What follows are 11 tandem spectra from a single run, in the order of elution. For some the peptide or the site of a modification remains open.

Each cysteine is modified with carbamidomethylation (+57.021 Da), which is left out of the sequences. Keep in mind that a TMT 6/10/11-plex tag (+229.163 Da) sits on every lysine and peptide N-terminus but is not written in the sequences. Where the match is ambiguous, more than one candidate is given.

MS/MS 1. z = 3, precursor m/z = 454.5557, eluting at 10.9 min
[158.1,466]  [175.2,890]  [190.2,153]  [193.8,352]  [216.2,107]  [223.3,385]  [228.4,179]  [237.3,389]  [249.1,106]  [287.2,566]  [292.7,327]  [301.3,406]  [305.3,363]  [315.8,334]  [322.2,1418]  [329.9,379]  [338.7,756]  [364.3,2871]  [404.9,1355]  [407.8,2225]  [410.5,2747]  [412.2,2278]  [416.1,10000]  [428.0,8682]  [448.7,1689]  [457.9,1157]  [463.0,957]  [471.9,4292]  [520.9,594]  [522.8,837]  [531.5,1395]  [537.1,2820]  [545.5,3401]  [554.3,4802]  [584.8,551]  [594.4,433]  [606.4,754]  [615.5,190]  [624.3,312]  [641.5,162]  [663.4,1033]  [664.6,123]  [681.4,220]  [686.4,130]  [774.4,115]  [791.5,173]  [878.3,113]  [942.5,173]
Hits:
  RSQGS[Phospho]SQFR - 0.95
Monoisotopic mass: 1360.6452 Da
Intensity explained: 39%
Measured neutral mass: 1360.645 Da
Order taken from the database: S6-Q7
Annotated peaks: y(1)-NH3 158.1, y(1) 175.2, b(1)^2 193.8, b(2)^2 237.3, b(3)^2 301.3, y(2)-NH3 305.3, y(2) 322.2, b(4)^2 329.9, b(5)-H3PO4^2 364.3, b(6)-H3PO4^2 407.8, precursor-H2O^3 448.7, b(7)-H3PO4^2 471.9, b(7)^2 520.9, y(4) 537.1, b(8)-H3PO4^2 545.5, b(8)^2 594.4, y(5)-H3PO4 606.4, y(6)-H3PO4 663.4, y(6)-H3PO4+i 664.6, y(7)-H3PO4 791.5, b(7)-H3PO4 942.5

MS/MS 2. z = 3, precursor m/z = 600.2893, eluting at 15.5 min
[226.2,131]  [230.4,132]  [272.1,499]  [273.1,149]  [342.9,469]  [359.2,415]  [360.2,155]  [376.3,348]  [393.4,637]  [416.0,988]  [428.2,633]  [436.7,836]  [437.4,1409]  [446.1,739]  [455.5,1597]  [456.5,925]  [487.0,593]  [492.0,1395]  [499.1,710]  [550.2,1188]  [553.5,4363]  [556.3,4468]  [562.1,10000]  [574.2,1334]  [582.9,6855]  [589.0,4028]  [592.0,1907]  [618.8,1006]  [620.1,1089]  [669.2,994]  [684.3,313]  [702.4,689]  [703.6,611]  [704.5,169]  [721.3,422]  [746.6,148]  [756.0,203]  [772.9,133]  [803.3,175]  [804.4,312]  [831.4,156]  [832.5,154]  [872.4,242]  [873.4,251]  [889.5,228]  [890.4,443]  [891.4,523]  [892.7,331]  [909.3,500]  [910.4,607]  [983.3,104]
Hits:
  ASVSQTSPQSAS[Phospho]SPR - 0.45
  ASVSQTSPQS[Phospho]ASSPR - 0.35
  ASVSQTSPQSASS[Phospho]PR - 0.20
The fragments leave the site open.
Measured neutral mass: 1797.846 Da
Annotated peaks (top candidate): y(2) 272.1, y(3) 359.2, y(4)-H3PO4 428.2, b(7)-H2O^2 436.7, y(8)^2 455.5, b(3) 487.0, b(4)-H2O 556.3, b(4) 574.2, b(5) 702.4, b(6) 803.3, b(7)-H2O 872.4, b(7)-NH3 873.4, b(7) 890.4, y(8) 909.3

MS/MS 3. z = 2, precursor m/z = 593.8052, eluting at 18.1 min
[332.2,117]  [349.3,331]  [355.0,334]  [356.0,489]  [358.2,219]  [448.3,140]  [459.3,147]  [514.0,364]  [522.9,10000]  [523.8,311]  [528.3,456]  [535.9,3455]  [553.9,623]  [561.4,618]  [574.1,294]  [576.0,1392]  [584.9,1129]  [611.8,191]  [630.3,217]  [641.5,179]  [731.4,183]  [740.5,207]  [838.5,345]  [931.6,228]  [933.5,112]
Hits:
  QTS[Phospho]LVSSR - 0.98
Monoisotopic mass: 1185.5958 Da
Intensity explained: 19%
Measured neutral mass: 1185.596 Da
Order taken from the database: L4-V5, S6-R8
Annotated peaks: y(3)-NH3 332.2, y(3) 349.3, b(1) 358.2, b(2) 459.3, b(3)-H3PO4 528.3, y(5) 561.4, precursor-H2O^2 584.9, y(6)-H3PO4 630.3, b(4)-H3PO4 641.5, y(7)-H3PO4 731.4, b(5)-H3PO4 740.5, b(5) 838.5

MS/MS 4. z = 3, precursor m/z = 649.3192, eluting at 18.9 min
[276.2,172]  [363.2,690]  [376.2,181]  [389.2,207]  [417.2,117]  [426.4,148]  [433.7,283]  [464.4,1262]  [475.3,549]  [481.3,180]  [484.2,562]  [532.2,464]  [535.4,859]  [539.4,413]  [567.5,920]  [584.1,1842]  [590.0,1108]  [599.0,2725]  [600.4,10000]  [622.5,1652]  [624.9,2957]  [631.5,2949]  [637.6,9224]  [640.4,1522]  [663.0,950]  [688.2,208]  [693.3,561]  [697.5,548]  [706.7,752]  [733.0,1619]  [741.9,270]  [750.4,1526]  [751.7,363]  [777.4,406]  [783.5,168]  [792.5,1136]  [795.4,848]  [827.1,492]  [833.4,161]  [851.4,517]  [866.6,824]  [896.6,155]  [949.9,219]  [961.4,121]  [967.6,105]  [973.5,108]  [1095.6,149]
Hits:
  TS[Phospho]PTVATQTGASATSTR - 0.90
  T[Phospho]SPTVATQTGASATSTR - 0.05
The fragments leave the site open.
Monoisotopic mass: 1944.9357 Da
Intensity explained: 37%
Measured neutral mass: 1944.936 Da
Order taken from the database: T1-V5, T7-Q8, S15-R17
Annotated peaks (top candidate): y(3) 363.2, y(4) 464.4, y(5) 535.4, b(8)-H2O^2 539.4, y(12)-H2O^2 or a(3) 567.5, b(9)-H2O^2 590.0, b(9)^2 599.0, y(6) 622.5, b(11)^2 663.0, y(7) 693.3, b(12)^2 706.7, b(13)-H2O^2 733.0, b(13)^2 741.9, y(8) 750.4, b(5)-H2O 777.4, b(14)^2 792.5, b(5) 795.4, b(15)-H2O^2 827.1, y(9) 851.4, b(6) 866.6, b(8) 1095.6

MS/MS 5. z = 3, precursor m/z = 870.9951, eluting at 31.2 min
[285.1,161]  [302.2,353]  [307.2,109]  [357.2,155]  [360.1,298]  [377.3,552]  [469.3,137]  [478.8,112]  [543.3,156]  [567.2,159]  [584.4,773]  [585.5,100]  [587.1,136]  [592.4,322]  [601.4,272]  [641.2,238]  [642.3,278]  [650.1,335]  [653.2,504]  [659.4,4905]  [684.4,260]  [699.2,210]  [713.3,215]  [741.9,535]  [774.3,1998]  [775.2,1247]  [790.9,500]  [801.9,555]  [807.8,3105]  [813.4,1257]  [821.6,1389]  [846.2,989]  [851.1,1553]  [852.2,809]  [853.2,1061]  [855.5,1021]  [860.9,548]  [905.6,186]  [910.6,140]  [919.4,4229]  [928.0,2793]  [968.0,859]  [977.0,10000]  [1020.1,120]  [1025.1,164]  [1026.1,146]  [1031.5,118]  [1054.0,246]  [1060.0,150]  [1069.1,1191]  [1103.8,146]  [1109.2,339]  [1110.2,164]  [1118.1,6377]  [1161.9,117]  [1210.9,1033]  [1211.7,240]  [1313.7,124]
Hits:
  RVSADS[Phospho]EEDS[Phospho]DEQDPGQWDG - 0.50
  RVS[Phospho]ADSEEDS[Phospho]DEQDPGQWDG - 0.45
The fragments leave the site open.
Measured neutral mass: 2609.963 Da
Annotated peaks (top candidate): y(3) 377.3, b(8)^2 592.4, y(6)-NH3 642.3, b(9)^2 650.1, y(6) 659.4, b(10)-H3PO4^2 684.4, b(11)-H3PO4^2 741.9, y(7) 774.3, y(7)+i 775.2, b(11)^2 790.9, b(12)^2 855.5, b(13)^2 919.4, b(14)-H3PO4^2 928.0, b(14)-H2O^2 968.0, b(14)^2 977.0, b(16)^2 1054.0, b(17)-H3PO4^2 1069.1, b(17)-H2O^2 1109.2, b(17)^2 1118.1, b(18)^2 1210.9

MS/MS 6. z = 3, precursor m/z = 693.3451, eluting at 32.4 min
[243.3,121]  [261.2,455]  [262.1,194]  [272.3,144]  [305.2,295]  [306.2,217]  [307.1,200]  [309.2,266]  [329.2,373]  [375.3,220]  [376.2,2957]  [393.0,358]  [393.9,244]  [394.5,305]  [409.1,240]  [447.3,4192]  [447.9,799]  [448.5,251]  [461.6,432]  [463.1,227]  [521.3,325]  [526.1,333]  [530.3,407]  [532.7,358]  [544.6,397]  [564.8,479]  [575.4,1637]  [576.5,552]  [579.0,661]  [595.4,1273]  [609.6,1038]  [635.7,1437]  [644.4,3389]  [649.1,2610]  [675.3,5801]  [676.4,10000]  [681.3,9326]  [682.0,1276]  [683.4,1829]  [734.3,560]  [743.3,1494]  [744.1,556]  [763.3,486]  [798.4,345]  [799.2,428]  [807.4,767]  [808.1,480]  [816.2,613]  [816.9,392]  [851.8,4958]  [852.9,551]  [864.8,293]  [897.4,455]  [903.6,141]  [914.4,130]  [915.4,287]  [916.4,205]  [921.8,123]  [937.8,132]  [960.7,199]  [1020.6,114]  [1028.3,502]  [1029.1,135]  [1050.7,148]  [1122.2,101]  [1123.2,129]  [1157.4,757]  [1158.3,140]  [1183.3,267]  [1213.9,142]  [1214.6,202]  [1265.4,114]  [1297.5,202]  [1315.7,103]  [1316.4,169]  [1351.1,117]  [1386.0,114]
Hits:
  SASS[Phospho]SWLEGTSTQAK - 0.40
  SAS[Phospho]SSWLEGTSTQAK - 0.35
  SASSS[Phospho]WLEGTSTQAK - 0.15
  S[Phospho]ASSSWLEGTSTQAK - 0.10
The fragments leave the site open.
Measured neutral mass: 2077.013 Da
Annotated peaks (top candidate): y(1) 376.2, y(2) 447.3, b(8)-H3PO4^2 530.3, y(3) 575.4, y(3)+i 576.5, b(10)-H3PO4^2 609.6, b(10)-H2O^2 649.1, y(10)^2 675.3, y(4) 676.4, b(12)-H2O^2 743.3, y(5) 763.3, b(13)-H2O^2 807.4, b(14)^2 851.8, b(6) 915.4, b(6)+i 916.4, b(8) 1157.4, b(8)+i 1158.3, b(9) 1214.6, b(10)-H2O 1297.5

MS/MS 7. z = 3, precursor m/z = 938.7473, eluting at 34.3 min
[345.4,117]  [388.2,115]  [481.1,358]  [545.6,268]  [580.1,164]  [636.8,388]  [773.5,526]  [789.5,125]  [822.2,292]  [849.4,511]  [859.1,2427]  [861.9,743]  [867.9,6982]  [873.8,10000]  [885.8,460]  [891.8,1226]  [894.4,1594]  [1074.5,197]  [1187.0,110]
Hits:
  DSGNWDTSGS[Phospho]ELS[Phospho]EGELEKR - 0.30
  DSGNWDTS[Phospho]GSELS[Phospho]EGELEKR - 0.20
  DSGNWDTS[Phospho]GS[Phospho]ELSEGELEKR - 0.10
  DSGNWDT[Phospho]SGSELS[Phospho]EGELEKR - 0.10
The fragments leave the site open.
Measured neutral mass: 2813.220 Da
Annotated peaks (top candidate): y(6)^2 481.1, y(7)^2 545.6, y(9)-H3PO4^2 636.8, b(5) 789.5, y(12)^2 861.9

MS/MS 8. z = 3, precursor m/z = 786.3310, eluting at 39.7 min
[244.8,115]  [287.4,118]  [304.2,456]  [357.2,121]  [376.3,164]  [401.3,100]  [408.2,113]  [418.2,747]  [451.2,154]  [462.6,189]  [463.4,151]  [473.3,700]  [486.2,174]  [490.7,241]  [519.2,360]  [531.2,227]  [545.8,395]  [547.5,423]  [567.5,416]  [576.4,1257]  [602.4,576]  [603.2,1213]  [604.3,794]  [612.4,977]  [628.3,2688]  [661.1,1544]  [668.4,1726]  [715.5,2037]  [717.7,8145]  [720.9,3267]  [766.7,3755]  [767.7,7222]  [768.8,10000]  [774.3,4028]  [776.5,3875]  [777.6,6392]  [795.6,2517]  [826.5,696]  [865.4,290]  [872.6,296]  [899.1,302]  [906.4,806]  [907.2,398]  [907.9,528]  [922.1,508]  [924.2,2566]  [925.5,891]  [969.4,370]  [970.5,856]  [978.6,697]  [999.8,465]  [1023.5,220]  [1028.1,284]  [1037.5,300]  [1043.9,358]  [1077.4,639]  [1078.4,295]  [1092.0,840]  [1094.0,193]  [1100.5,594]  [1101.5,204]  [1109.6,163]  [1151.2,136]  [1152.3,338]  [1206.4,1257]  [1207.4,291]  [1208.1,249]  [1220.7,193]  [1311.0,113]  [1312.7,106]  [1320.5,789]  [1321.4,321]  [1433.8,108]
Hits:
  STETS[Phospho]DFENIES[Phospho]PLNER - 0.70
  STET[Phospho]SDFENIES[Phospho]PLNER - 0.20
  S[Phospho]TETSDFENIES[Phospho]PLNER - 0.05
The fragments leave the site open.
Measured neutral mass: 2355.971 Da
Annotated peaks (top candidate): y(2) 304.2, y(4) 531.2, y(9)^2 576.4, y(5) 628.3, b(9)^2 661.1, b(10)-H3PO4^2 668.4, b(10)^2 717.7, y(7)-H3PO4 826.5, y(7) 924.2, y(15)^2 or b(14)^2 970.5, b(15)-H3PO4^2 978.6, y(8) 1037.5, b(7) 1077.4, b(7)+i 1078.4, b(16)^2 1092.0, b(8) 1206.4, b(8)+i 1207.4, b(9) 1320.5, b(9)+i 1321.4

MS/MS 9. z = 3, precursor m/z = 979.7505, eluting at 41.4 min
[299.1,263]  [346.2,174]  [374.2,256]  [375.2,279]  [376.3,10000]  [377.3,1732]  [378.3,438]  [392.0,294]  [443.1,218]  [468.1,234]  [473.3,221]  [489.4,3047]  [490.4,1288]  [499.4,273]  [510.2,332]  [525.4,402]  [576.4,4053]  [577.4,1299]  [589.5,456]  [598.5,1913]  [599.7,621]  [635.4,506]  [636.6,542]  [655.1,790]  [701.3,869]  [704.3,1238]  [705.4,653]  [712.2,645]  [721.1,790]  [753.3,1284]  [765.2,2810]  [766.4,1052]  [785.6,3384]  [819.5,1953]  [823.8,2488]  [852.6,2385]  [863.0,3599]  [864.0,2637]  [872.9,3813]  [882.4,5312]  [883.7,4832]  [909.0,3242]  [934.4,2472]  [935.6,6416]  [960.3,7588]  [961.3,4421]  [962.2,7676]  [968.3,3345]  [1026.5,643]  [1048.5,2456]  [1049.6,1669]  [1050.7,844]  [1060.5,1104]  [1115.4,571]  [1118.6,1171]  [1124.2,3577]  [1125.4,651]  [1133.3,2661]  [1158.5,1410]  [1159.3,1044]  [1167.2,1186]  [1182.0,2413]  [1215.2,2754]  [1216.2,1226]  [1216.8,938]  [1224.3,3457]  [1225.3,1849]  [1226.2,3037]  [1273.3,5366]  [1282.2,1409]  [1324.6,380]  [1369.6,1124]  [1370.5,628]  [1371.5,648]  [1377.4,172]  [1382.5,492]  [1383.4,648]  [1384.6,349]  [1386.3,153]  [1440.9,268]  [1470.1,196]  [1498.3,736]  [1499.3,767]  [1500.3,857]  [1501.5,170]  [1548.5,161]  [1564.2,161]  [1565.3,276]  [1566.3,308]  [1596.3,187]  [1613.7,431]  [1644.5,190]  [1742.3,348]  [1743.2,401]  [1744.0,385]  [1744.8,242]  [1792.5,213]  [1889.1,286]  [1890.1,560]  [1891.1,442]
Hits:
  LS[Phospho]SS[Phospho]SEPYEEDEFNDDQSIK - 0.40
  LS[Phospho]SSS[Phospho]EPYEEDEFNDDQSIK - 0.15
  LSS[Phospho]S[Phospho]SEPYEEDEFNDDQSIK - 0.15
  LS[Phospho]S[Phospho]SSEPYEEDEFNDDQSIK - 0.10
The fragments leave the site open.
Measured neutral mass: 2936.230 Da
Annotated peaks (top candidate): y(1) 376.3, y(1)+i 377.3, y(2) 489.4, y(2)+i 490.4, b(3)-H3PO4 499.4, b(2) 510.2, y(3) 576.4, y(3)+i 577.4, y(8)^2 598.5, y(4) 704.3, y(4)+i 705.4, b(5)-H3PO4 753.3, y(5) 819.5, b(12)-H2O^2 863.0, b(6)-H3PO4 882.4, y(6) 934.4, y(7) 1048.5, y(7)+i 1049.6, y(9) 1324.6, b(9) 1369.6, b(9)+i 1370.5, b(11) 1613.7, b(12)-H3PO4 1644.5

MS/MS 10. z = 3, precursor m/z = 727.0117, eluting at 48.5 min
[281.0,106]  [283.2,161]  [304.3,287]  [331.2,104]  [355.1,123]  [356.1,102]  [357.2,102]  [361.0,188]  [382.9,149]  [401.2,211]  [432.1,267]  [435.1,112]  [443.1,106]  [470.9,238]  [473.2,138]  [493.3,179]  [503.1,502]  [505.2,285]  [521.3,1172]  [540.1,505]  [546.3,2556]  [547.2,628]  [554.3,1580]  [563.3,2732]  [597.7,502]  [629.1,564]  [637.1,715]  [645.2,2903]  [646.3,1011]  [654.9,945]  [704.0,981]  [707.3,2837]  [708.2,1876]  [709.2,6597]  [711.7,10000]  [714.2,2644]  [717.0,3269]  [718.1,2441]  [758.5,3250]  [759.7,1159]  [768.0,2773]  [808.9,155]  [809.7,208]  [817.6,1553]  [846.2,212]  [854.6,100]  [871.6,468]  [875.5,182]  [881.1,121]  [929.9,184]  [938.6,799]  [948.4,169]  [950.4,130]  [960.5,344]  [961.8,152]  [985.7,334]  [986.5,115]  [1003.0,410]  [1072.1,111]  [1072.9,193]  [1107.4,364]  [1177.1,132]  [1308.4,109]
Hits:
  FS[Phospho]AACNFSNILVNQER - 0.90
Monoisotopic mass: 2178.0132 Da
Intensity explained: 51%
Measured neutral mass: 2178.013 Da
Order taken from the database: F1-C5
Annotated peaks: y(2) 304.3, y(3) 432.1, y(4) 546.3, y(4)+i 547.2, b(7)^2 554.3, b(8)^2 597.7, y(5) 645.2, y(5)+i 646.3, b(9)^2 654.9, b(10)^2 711.7, y(6) 758.5, y(6)+i 759.7, b(11)^2 768.0, b(12)^2 817.6, b(5) 846.2, y(7) 871.6, b(14)^2 938.6, b(6) 960.5, y(8) 985.7, y(8)+i 986.5, b(15)^2 1003.0, b(7) 1107.4

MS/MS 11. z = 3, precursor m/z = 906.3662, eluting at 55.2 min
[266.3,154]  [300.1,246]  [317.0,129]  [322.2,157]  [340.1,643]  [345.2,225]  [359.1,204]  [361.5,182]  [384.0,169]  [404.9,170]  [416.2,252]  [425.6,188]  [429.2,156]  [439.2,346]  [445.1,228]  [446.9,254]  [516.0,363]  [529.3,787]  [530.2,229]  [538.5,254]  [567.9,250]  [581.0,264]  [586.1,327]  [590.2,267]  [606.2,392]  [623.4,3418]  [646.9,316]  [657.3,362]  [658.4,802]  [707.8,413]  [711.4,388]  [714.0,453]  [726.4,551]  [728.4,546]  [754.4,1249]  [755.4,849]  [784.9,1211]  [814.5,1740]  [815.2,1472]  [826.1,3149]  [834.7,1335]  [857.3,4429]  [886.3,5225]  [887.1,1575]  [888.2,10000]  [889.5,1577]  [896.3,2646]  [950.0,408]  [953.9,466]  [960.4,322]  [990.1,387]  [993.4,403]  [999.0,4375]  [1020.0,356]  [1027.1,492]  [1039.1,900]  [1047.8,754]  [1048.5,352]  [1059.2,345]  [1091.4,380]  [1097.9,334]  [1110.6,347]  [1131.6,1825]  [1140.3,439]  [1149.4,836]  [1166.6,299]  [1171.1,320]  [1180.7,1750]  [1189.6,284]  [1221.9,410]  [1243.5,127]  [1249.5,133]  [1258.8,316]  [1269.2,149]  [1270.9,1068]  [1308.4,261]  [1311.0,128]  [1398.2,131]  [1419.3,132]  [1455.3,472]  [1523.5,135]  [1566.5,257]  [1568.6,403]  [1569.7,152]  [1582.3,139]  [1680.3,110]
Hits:
  SVIEGVDEDS[Phospho]DIS[Phospho]DDEPSVYSA - 0.90
Monoisotopic mass: 2716.0768 Da
Intensity explained: 28%
Measured neutral mass: 2716.077 Da
Order taken from the database: S1-V2, G5-V6, D7-D11, S13-E16, P17-S18, S21-A22
Annotated peaks: y(3) 340.1, b(2) 416.2, y(4) 439.2, b(3) 529.3, b(3)+i 530.2, y(6) 623.4, b(4) 658.4, b(11)^2 728.4, b(12)^2 784.9, b(6) 814.5, b(16)-H3PO4^2 999.0, b(16)-H2O^2 1039.1, y(10) 1149.4, b(19)-H2O^2 1180.7, b(19)^2 1189.6, b(20)^2 1270.9, b(12) 1568.6, b(12)+i 1569.7

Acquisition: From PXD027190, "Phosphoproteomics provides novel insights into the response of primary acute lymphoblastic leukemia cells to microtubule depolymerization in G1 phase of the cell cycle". Source species: Homo sapiens. The study asks which protein expression and phosphorylation changes follow microtubule depolymerization by vincristine in G1-phase primary acute lymphoblastic leukemia cells. Elutriated G1 cells were treated with vehicle or vincristine for 12 h, with or without palbociclib pretreatment to block death induction, in biological triplicate and measured by TMT-multiplexed phosphoproteomics and total proteomics. Recorded for this sample: strain: ALL-5 primary acute lymphoblastic leukemia cells; material: cells (G1 phase, elutriated); health: acute lymphoblastic leukemia; medium: Iscove's Modified Dulbecco's Medium with supplements; extract: phosphopeptide enriched (TiO2 and Fe-NTA). Proteins were subjected to digestion with trypsin. The measurements were made on Orbitrap Fusion Lumos. Fragments were measured at unit resolution, so match them within 0.5 m/z.